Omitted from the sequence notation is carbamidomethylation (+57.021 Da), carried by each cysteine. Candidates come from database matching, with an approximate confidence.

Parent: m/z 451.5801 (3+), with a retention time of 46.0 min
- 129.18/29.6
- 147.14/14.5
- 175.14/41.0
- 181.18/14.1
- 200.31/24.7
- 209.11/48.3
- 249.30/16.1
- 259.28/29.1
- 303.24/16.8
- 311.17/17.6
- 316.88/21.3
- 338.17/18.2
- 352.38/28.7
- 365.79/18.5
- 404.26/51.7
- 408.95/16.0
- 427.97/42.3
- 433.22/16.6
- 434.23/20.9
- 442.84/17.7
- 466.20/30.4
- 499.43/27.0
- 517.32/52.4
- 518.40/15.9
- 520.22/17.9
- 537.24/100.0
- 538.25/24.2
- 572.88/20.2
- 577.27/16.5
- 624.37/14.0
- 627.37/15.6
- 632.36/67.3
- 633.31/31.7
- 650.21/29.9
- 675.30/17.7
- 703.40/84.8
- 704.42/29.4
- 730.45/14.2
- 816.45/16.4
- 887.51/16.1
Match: AHEQALADLTKR
Est. probability: 0.99
Calculated monoisotopic mass: 1351.7208 Da | Matched intensity: 78% | Backbone bonds with an ion: 11 of 11 | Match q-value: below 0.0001 | Order taken from the database: none
Peak labels: 175.14 is y1 | 181.18 is a2 | 209.11 is b2 | 259.28 is y4 2+ | 303.24 is y2 | 316.88 is y5 2+ or b6-H2O 2+ | 338.17 is b3 | 352.38 is y6 2+ or b7-H2O 2+ | 404.26 is y3 | 408.95 is y7 2+ | 427.97 is y11 3+ | 466.20 is b4 | 499.43 is y9-H2O 2+ or y4-H2O | 517.32 is y4 | 518.40 is y4 isotope | 520.22 is b5-NH3 | 537.24 is b5 | 538.25 is b5 isotope | 572.88 is y10 2+ | 632.36 is y5 | 633.31 is y5 isotope | 650.21 is b6 | 703.40 is y6 | 704.42 is y6 isotope | 816.45 is y7 | 887.51 is y8

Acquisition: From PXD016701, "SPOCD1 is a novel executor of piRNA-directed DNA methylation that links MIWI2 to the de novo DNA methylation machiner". Derived from Mus musculus. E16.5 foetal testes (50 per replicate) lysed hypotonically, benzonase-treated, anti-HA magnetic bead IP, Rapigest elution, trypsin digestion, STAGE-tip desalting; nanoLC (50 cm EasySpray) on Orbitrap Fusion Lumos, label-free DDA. Sample details: material: foetal testis; time: embryonic day 16.5; genotype: wild type; treatment: benzonase; extract: anti-HA immunoprecipitation. enzyme=trypsin. MS instrument: Orbitrap Fusion Lumos | fragmentation: HCD. Fragments were measured at unit resolution, so match them within 0.5 m/z.